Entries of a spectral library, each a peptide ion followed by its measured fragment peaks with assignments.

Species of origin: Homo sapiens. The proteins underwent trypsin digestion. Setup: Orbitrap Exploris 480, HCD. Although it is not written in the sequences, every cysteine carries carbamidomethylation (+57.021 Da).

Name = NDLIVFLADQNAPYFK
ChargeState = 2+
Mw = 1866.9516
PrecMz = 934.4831
peak  mass  Rel. Int.  label
1  147.113  0.048  y(1)+
2  162.717  0.044
3  164.517  0.039
4  205.330  0.032
5  217.196  0.038
6  227.290  0.201
7  227.298  1.000
8  230.077  0.099  b(2)+
9  235.921  0.035
10  294.182  0.051  y(2)+
11  315.167  0.063  a(3)+
12  342.202  0.036  internal DLI
13  343.161  0.339  b(3)+
14  456.246  0.132  b(4)+
15  501.912  0.035
16  554.298  0.264  y(4)+
17  565.087  0.034
18  566.843  0.039
19  702.382  0.052  b(6)+
20  728.119  0.033
21  739.377  0.048  y(6)+
22  741.294  0.041
23  743.972  0.042
24  775.698  0.038
25  827.757  0.046
26  835.722  0.046
27  850.277  0.038
28  861.532  0.041
29  908.075  0.051
30  922.327  0.042
31  926.477  0.046
32  928.554  0.042
33  928.890  0.065
34  930.581  0.053
35  963.037  0.036
36  982.465  0.104  y(8)+
37  996.295  0.036
38  1053.500  0.117  y(9)+
39  1144.760  0.041
40  1166.583  0.138  y(10)+
Match probability: 99%